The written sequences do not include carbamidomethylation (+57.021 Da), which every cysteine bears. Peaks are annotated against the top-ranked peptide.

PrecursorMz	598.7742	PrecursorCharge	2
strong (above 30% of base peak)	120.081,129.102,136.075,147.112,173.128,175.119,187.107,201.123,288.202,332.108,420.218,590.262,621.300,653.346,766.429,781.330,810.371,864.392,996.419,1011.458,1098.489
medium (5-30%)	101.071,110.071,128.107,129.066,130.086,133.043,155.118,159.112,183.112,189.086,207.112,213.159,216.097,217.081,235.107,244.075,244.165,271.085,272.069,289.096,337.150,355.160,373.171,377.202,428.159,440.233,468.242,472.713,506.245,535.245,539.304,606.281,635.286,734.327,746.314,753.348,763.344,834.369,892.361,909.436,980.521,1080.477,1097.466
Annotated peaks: 175.119 y1, 288.202 y2, 621.300 y5, 781.330 y6, 996.419 y8, 1097.466 y9, 201.123 b2, 892.361 y7-NH3, 183.112 b2-H2O, 173.128 a2, 590.262 precursor-NH3 2+, 101.071 Q immonium, 133.043 C(cam) immonium
Sequence: VTSQCSMDLR
Posterior probability: 0.99
Modified residues: only the fixed ones; Precursor mass error: +1.1 ppm; Explained intensity: 28%; Backbone bonds with an ion: 6 of 9; Protein match: Gamma-aminobutyric acid receptor subunit beta (LOC116302028, A0A6P8IJV7); Position in protein: 179-188; Order taken from the database: S3-Q4, S6-D8
Looks chimeric with: TDDVINVAGHR [z=2] - 217.081 b2, 332.108 b3, 440.233 y4, 539.304 y5, 653.346 y6, 766.429 y7, 980.521 y9

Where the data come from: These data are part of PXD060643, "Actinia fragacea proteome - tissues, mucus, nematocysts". The sample was taken from Actinia fragacea. Digest: trypsin. Mass spectrometer: Q Exactive HF.